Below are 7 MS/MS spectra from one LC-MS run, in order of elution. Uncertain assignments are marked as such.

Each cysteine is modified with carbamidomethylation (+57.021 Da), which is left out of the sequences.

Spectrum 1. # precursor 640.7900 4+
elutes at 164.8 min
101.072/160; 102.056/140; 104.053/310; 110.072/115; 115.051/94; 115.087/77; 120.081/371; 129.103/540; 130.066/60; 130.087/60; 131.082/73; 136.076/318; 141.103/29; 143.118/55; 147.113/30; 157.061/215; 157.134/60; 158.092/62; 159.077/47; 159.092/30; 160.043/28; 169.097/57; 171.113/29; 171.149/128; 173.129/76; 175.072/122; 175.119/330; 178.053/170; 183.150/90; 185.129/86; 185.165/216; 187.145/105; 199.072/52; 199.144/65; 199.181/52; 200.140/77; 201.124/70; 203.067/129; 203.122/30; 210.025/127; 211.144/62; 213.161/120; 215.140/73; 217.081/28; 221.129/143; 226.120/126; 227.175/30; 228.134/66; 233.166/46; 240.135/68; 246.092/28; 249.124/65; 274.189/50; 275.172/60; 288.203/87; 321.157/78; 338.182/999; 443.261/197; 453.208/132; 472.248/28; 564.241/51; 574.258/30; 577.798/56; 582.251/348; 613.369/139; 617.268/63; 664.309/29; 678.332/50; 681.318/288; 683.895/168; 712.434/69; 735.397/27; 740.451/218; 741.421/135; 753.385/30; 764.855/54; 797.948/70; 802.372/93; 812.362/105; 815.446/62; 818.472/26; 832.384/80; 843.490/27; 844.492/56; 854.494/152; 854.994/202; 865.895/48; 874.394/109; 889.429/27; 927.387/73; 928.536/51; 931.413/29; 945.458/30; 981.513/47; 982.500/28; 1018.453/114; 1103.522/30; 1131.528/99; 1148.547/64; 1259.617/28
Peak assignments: 338.182 = y2+, 582.251 = y4+, 175.119 = y1+, 136.076 = Y immonium, 104.053 = M immonium, 681.318 = y5+, 101.072 = Q immonium, 102.056 = E immonium, 453.208 = y3+, 203.067 = b2+, 175.072 = a2+, 1018.453 = b9+, 874.394 = b15++, 812.362 = y6+, 1131.528 = b10+, 802.372 = b7+, 321.157 = y2-NH3+, 927.387 = y7+, 158.092 = y1-NH3+, 564.241 = y4-H2O+, 678.332 = b12-H2O++, 865.895 = b15-NH3++, 574.258 = b5+, 931.413 = b16-NH3++, 472.248 = internal SRLD, 1259.617 = b11+
Shortlist:
1) SDQSRLDSELKNMQDMVEDYR isolated at M+1 (65%)
2) SDQSRLDSELKN(deam)MQDMVEDYR (15%)
3) SDQSRLDSELKNMQ(deam)DMVEDYR (10%)
Neutral mass: 2559.131 Da (M+1 peak)

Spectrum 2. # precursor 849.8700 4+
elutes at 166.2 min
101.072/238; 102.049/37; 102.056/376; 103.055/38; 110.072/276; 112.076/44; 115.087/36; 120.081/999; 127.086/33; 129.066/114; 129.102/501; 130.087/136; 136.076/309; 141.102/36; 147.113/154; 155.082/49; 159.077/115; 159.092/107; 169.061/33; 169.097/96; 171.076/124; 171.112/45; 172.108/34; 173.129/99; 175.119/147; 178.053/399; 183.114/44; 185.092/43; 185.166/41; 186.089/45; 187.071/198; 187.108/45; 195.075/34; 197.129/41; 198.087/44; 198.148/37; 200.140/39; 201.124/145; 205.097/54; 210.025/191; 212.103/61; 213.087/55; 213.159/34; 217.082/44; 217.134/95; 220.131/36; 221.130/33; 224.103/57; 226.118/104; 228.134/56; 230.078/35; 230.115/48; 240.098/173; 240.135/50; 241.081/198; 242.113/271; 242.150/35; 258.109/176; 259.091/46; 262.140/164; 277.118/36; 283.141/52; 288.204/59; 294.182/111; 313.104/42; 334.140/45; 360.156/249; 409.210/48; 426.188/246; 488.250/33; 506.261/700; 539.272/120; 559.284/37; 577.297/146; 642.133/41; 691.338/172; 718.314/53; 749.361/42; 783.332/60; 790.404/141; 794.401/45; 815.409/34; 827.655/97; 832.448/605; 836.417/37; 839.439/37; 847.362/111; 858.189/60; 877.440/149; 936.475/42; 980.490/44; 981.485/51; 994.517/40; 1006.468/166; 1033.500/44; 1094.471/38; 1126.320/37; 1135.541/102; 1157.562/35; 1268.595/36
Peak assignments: 120.081 = F immonium, 506.261 = y4+, 129.102 = y1-H2O+, 102.056 = E immonium, 110.072 = H immonium, 360.156 = internal PFD, 101.072 = Q immonium, 691.338 = y6+, 1006.468 = y9+, 262.140 = y2+, 147.113 = y1+, 877.440 = y8+, 577.297 = y5+, 790.404 = y7+, 130.087 = y1-NH3+, 1135.541 = y10+, 283.141 = internal NAP, 409.210 = y3+, 334.140 = internal EFG, 559.284 = y5-H2O+, 488.250 = y4-H2O+
Shortlist:
1) (carb)-M(ox)TSAFIDHFGFNDEEFGEQEESVNAPFDK (90%)
Molecular formula: C149H206N36O54S
Monoisotopic mass: 3395.4201 Da
Mass error: +9.1 ppm
Neutral mass: 3395.451 Da

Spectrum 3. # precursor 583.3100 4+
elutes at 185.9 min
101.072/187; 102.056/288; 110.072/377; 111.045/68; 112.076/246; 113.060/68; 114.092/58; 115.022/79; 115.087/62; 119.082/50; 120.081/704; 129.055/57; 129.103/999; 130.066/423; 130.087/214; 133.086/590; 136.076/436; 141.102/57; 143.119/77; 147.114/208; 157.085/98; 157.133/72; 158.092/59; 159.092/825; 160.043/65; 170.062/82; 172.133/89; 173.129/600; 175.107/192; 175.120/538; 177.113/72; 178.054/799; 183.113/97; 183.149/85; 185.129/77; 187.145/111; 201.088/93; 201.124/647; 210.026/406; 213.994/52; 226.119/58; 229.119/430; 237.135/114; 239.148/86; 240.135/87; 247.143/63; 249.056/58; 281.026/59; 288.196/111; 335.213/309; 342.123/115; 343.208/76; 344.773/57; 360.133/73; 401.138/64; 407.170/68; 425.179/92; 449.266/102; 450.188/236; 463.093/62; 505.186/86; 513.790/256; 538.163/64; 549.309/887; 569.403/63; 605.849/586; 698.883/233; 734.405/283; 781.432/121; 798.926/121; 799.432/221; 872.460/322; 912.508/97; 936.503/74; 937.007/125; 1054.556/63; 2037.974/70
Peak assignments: 549.309 = y10++, 159.092 = W immonium, 120.081 = F immonium, 201.124 = a2+, 605.849 = y11++, 175.120 = y1+, 229.119 = b2+, 872.460 = y15++, 335.213 = y6++, 102.056 = E immonium, 734.405 = y13++, 513.790 = y9++, 698.883 = y12++, 799.432 = y14++ isotope, 937.007 = y16++ isotope, 781.432 = y7-NH3+, 798.926 = y14++, 449.266 = y8++, 201.088 = internal EA, 185.129 = internal LA, 343.208 = y3+, 936.503 = y16++, 157.133 = internal LA-CO, 158.092 = y1-NH3+
Shortlist:
1) VETQ(deam)KFEAWLAEVEGRLPAR (65%)
2) VETQKFEAWLAEVEGRLPAR isolated at M+1 (35%)
Neutral mass: 2329.211 Da

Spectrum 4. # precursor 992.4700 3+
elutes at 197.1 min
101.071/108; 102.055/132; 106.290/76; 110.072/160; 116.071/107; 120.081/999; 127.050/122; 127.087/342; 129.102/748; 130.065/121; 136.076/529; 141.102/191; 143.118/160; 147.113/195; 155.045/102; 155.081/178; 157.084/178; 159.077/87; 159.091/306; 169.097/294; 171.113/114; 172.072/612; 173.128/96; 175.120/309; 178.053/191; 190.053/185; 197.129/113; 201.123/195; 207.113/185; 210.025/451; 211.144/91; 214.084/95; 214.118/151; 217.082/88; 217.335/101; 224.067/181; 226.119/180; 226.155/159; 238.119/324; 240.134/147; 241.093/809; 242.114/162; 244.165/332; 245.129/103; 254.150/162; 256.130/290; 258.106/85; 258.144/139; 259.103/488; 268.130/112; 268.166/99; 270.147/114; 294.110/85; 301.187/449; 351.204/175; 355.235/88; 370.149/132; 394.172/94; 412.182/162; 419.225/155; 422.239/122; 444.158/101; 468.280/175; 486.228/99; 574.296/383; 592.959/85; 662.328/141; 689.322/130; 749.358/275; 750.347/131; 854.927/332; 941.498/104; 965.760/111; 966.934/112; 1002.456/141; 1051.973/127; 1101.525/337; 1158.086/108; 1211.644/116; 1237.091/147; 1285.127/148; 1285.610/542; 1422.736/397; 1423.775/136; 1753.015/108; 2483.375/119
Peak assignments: 120.081 = F immonium, 241.093 = b3-H2O+, 129.102 = y1-H2O+, 172.072 = b2+, 1285.610 = y24++, 259.103 = b3+, 301.187 = y3+, 574.296 = y5+, 1101.525 = y20++, 244.165 = y2+, 238.119 = internal PAS-H2O, 159.091 = W immonium, 256.130 = internal PAS, 147.113 = y1+, 468.280 = internal PASLV, 226.155 = y2-H2O+, 1237.091 = y23++, 1002.456 = y18++, 102.055 = E immonium, 689.322 = y6+, 1051.973 = y19++, 966.934 = y17++, 101.071 = Q immonium, 155.045 = b2-NH3+
Shortlist:
1) GNSFPASLVVAAEEGEREQN(deam)SLDSWGPK (50%)
2) GNSFPASLVVAAEEGEREQ(deam)NSLDSWGPK (40%)
Neutral mass: 2974.388 Da

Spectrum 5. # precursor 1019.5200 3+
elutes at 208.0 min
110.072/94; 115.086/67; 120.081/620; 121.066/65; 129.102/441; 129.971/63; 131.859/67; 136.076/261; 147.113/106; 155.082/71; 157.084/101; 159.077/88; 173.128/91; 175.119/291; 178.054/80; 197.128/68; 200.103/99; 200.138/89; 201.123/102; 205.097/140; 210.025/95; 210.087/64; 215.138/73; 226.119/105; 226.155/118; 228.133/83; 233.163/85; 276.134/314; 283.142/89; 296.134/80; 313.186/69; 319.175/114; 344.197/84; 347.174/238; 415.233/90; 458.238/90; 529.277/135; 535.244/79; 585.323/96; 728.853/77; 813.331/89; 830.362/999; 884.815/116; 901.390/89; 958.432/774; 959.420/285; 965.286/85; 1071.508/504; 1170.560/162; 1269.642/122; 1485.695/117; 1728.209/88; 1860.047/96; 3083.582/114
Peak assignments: 830.362 = y7+, 958.432 = y9+, 120.081 = F immonium, 1071.508 = y10+, 276.134 = b3+, 175.119 = y1+, 347.174 = b4+, 1170.560 = y11+, 205.097 = b2+, 1269.642 = y12+, 1485.695 = y14+, 319.175 = a4+, 226.119 = internal GAP, 201.123 = internal TV, 200.103 = internal GAA, 173.128 = internal TV-CO, 901.390 = y8+, 813.331 = y7-NH3+, 283.142 = internal GAPG, 215.138 = internal LT, 155.082 = internal PG, 313.186 = internal GAAL, 197.128 = internal LT-H2O
Shortlist:
1) FGAALTVLGDVNGDKLTDVVIGAPGEEENR (90%)
Molecular formula: C132H214N36O47
Monoisotopic mass: 3055.5462 Da
Mass error: -2.6 ppm
Neutral mass: 3055.538 Da

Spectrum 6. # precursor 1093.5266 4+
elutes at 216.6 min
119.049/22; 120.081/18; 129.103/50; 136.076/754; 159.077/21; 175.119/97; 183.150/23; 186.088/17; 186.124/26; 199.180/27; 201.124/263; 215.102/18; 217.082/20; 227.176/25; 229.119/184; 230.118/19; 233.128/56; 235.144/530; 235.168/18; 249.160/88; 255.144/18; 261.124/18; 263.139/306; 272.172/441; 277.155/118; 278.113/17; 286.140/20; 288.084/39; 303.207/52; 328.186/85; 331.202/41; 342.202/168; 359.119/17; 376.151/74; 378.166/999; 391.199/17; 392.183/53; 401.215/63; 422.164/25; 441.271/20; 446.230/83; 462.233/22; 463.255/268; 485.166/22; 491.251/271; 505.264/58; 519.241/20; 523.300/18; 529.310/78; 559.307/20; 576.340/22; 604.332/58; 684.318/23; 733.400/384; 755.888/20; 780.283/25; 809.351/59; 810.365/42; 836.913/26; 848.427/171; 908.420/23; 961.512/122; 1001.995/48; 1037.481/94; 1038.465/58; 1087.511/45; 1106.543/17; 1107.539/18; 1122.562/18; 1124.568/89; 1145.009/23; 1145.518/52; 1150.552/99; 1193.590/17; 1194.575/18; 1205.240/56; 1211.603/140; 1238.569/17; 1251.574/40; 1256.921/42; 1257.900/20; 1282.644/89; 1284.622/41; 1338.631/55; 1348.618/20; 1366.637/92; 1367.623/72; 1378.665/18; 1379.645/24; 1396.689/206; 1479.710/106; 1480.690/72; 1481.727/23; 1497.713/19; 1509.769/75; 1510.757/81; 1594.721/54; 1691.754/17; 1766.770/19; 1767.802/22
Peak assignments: 378.166 = b3+, 136.076 = Y immonium, 235.144 = a2+, 272.172 = y2+, 733.400 = y6+, 263.139 = b2+, 491.251 = b4+, 463.255 = a4+, 201.124 = internal LS, 1396.689 = y12+, 229.119 = internal DI, 848.427 = y7+, 342.202 = internal DIL, 1211.603 = y10+, 961.512 = y8+, 277.155 = internal YI, 175.119 = y1+, 1124.568 = y9+, 1282.644 = y11+, 249.160 = internal YI-CO, 328.186 = internal VDI, 529.310 = y4+, 1509.769 = y13+, 376.151 = internal PYD, 401.215 = y3+, 604.332 = b5+, 233.128 = internal PY-CO, 392.183 = internal YID, 1087.511 = y20++, 288.084 = internal N(deam)GD, 199.180 = internal IL-CO, 836.913 = y14++, 227.176 = internal IL, 576.340 = a5+, 462.233 = internal YINA, 159.077 = internal AS, 286.140 = internal IN(deam)G, 441.271 = internal VDIL, 217.082 = internal SE, 215.102 = internal VD, 120.081 = F immonium, 261.124 = internal PY, 1107.539 = y9-NH3+, 1378.665 = y12-H2O+, 255.144 = y2-NH3+, 1194.575 = y10-NH3+, 1238.569 = b10-H2O+, 278.113 = internal YN, 391.199 = internal NYI, 359.119 = internal N(deam)GDA, 1193.590 = y10-H2O+, 186.088 = internal NA
Shortlist:
1) YVDILPYDYNRVELSEIN(deam)GDAGSNYINASYIDGFKEPR (50%)
2) YVDILPYDYNRVELSEINGDAGSNYINASYIDGFKEPR isolated at M+1 (35%)
3) YVDILPYDYN(deam)RVELSEINGDAGSNYINASYIDGFKEPR (10%)
Neutral mass: 4370.077 Da

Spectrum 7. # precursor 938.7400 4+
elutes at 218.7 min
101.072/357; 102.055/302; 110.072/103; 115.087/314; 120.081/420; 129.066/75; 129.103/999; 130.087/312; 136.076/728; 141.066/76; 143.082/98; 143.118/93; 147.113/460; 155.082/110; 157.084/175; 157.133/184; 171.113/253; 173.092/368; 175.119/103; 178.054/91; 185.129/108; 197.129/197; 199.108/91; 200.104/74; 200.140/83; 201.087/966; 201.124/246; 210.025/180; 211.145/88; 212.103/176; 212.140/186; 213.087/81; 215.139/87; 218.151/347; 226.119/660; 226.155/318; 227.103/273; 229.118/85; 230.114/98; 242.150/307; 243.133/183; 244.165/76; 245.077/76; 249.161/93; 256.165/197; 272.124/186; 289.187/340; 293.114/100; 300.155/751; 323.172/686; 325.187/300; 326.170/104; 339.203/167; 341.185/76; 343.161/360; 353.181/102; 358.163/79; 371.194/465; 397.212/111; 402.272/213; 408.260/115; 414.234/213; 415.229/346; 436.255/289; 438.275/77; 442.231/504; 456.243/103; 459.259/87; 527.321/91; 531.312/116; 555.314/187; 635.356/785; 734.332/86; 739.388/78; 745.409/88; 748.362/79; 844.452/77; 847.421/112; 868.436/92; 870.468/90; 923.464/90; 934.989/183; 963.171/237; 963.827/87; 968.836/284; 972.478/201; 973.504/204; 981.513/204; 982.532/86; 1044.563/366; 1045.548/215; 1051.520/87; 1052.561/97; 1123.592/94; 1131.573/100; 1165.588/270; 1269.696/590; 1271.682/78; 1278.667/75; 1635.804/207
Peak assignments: 129.103 = y1-H2O+, 201.087 = b2+, 635.356 = y12++, 300.155 = b3+, 136.076 = Y immonium, 323.172 = internal PPQ, 226.119 = internal PQ, 1269.696 = y12+, 442.231 = b5+, 371.194 = b4+, 147.113 = y1+, 173.092 = a2+, 1044.563 = y10+, 101.072 = Q immonium, 218.151 = y2+, 289.187 = y3+, 226.155 = internal PK, 115.087 = internal AA-CO, 130.087 = y1-NH3+, 242.150 = internal QI, 102.055 = E immonium, 436.255 = internal PPQI, 968.836 = y27+++, 227.103 = internal EP, 171.113 = internal VA, 201.124 = y2-NH3+, 402.272 = y4+, 414.234 = y8-NH3++, 973.504 = y9+, 256.165 = internal AAI, 555.314 = b6+, 157.133 = internal AI-CO, 934.989 = y17++, 243.133 = internal LE, 212.103 = internal TQ-H2O, 339.203 = internal PQI, 531.312 = y5+, 847.421 = b8+, 185.129 = internal AI, 353.181 = b4-H2O+, 293.114 = internal YE, 230.114 = internal TQ, 143.082 = internal AA, 143.118 = internal VA-CO, 527.321 = a6+, 199.108 = internal EP-CO, 870.468 = y16++, 745.409 = y7+, 215.139 = internal LE-CO, 982.532 = y18-H2O++, 229.118 = internal EV, 200.140 = y2-H2O+, 213.087 = internal DP, 358.163 = internal LED, 245.077 = internal ED
Shortlist:
1) AEVAAIYEPPQIGTQNSLELLEDPKAEVVDEIAAK isolated at M+1 (85%)
Molecular formula: C166H268N40O58
Monoisotopic mass: 3749.9251 Da
Neutral mass: 3750.931 Da (M+1 peak)

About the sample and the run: Species of origin: Homo sapiens. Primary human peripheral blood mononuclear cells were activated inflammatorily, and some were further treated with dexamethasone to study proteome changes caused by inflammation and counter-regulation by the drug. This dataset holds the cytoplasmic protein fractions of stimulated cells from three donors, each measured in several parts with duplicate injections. Conditions of this sample: material: peripheral blood mononuclear cells; treatment: inflammatory stimulation; extract: cytoplasmic protein fraction; method: Q Exactive, shotgun LC-MS/MS. The sample was digested using trypsin. For these spectra the fragmentation method was HCD.